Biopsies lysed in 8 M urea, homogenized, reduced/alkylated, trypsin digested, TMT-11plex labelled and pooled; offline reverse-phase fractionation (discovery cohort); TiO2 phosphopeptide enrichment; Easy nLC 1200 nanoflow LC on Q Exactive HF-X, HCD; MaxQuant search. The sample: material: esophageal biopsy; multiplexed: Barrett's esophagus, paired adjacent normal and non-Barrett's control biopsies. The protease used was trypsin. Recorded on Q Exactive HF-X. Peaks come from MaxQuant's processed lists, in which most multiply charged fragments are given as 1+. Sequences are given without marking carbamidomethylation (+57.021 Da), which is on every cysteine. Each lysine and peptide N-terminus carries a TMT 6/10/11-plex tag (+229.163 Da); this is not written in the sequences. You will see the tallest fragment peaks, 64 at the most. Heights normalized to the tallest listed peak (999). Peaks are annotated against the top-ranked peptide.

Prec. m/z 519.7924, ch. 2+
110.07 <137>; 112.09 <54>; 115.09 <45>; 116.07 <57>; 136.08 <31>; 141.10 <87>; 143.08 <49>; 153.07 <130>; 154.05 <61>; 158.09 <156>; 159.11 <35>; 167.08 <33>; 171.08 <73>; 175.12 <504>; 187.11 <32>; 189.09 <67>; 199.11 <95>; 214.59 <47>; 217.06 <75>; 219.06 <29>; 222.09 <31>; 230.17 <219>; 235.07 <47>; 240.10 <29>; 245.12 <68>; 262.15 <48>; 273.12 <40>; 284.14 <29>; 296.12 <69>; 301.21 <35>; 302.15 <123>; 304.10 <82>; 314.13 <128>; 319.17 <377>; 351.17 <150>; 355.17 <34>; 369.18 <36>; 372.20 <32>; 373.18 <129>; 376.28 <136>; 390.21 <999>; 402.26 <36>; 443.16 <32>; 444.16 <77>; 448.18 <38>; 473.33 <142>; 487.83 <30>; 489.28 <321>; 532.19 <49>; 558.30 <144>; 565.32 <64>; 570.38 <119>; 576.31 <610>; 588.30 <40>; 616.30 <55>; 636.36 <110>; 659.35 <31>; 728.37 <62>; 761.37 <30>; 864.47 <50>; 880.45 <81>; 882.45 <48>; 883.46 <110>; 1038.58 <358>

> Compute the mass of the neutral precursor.
Taking the proton mass 1.00728 off the m/z and then multiplying by 2 gives 1037.570 Da.

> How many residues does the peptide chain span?
7 residues long.

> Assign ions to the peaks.
y1 = 175.12, y5++ = 319.17, b1 = 301.21, b2 = 402.26, b3 = 565.32, b4 = 636.36, b6 = 864.47, y1-NH3 = 158.09, y2-NH3 = 273.12, precursor = 1038.58, imm(R-NH3) = 112.09, imm(Y) = 136.08, whole tag = 230.17

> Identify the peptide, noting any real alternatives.
ATYALDR, probability 90%

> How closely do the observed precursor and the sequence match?
The error is -0.6 ppm, given a calculated m/z of 519.7927.

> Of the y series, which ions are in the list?
y1 and y5.

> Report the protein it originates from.
Glycoprotein endo-alpha-1,2-mannosidase (MANEA, Q5SRI9), residues 451 to 457.

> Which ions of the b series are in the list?
b1, b2, b3, b4 and b6.